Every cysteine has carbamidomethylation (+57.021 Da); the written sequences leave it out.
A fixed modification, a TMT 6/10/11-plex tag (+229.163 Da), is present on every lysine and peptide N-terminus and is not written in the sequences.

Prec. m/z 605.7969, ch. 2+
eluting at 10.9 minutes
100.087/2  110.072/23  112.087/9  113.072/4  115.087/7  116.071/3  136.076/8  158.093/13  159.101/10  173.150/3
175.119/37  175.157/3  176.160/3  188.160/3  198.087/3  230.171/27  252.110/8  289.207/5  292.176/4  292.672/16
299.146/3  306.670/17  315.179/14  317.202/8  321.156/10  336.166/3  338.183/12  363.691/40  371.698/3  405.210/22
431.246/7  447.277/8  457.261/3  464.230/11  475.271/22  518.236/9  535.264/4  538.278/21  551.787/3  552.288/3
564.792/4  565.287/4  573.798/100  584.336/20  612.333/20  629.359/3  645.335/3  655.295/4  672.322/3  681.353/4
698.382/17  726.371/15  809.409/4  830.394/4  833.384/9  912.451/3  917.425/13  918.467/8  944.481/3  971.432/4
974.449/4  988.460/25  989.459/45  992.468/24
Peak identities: 175.119 = y1, 338.183 = y2, 317.202 = b1, 475.271 = b3, 612.333 = b4, 306.670 = b4^2, 726.371 = b5, 363.691 = b5^2, 158.093 = y1-NH3, 321.156 = y2-NH3, 535.264 = y4-CH4SO, 672.322 = y5-CH4SO, 830.394 = y7-CH4SO, 457.261 = b3-H2O, 809.409 = b6-CH4SO, 289.207 = a1, 447.277 = a3, 584.336 = a4, 698.382 = a5, 573.798 = prec-CH4SO^2, 110.072 = H immonium, 112.087 = R-NH3 immonium, 136.076 = Y immonium, 230.171 = tag ion
Matches: {"SGTHNM(+15.99)YR": 0.99}
Chemical formula: C47[13C]4H80N15[15N]O16S
Calculated mass: 1209.5763 Da
Share of listed intensity explained: 57%
Bonds covered: 6 of 7
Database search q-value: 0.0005
Protein: Large ribosomal subunit protein eL20 (Rpl18a, P62717)
Location: 88-95
Precursor neutral mass: 1209.579 Da
Residues the ladder does not order: G2-T3

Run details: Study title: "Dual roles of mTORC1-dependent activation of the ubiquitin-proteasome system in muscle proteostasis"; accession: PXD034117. This one is from Mus musculus. Experimental condition: material: skeletal muscle. Protease: trypsin. Recorded on Q Exactive HF.